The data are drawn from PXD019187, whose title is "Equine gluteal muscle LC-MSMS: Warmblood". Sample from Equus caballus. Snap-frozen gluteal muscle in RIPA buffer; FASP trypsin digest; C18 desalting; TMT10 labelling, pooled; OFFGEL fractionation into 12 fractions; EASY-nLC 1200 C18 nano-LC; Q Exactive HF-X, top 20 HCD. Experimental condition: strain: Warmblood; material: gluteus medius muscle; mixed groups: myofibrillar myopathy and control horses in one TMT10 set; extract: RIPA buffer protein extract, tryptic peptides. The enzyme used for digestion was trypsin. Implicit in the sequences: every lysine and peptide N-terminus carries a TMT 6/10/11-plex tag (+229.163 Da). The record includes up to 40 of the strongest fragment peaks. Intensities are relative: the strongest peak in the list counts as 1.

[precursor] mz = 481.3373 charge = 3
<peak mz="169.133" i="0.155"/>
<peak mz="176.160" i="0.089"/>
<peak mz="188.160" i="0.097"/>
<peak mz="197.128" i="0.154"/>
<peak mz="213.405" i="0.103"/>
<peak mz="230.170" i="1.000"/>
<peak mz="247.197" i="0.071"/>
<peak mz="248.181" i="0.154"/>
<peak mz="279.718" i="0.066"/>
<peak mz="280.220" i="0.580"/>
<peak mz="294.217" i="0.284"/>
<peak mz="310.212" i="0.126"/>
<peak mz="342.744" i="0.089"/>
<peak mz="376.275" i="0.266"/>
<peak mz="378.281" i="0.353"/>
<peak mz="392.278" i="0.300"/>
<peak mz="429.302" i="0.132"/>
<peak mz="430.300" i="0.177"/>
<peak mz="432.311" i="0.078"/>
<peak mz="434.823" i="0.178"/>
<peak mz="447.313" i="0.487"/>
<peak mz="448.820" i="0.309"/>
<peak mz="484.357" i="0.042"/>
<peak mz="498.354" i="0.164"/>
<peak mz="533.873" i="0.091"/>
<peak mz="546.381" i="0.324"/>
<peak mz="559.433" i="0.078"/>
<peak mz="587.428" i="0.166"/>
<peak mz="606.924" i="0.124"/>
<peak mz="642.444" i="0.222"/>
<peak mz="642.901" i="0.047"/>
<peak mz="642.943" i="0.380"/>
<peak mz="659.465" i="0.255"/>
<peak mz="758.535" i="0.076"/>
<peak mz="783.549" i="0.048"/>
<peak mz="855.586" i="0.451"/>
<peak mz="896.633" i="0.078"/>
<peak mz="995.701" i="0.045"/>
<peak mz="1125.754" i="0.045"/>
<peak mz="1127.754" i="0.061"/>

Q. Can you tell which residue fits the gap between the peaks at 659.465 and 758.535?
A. The spacing of 99.070 matches valine (V), whose residue mass is 99.068.

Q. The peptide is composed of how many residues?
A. 7 amino acid residues.

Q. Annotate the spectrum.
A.
- y1, 376.275
- y2, 447.313
- y3, 546.381
- y4, 659.465
- y5, 758.535
- y6, 855.586
- b1, 587.428
- b1^2, 294.217
- b2^2, 342.744
- b3, 783.549
- b3^2, 392.278
- b4, 896.633
- b4^2, 448.820
- b5, 995.701
- b5^2, 498.354
- b6^2, 533.873
- y2-H2O, 429.302
- y4-NH3, 642.444
- a1, 559.433
- int PV-CO, 169.133
- int PV, 197.128
- int PVL, 310.212
- whole tag, 230.170

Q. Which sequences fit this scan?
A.
- KPVLVAK (confidence 99%)

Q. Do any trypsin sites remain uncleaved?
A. None present.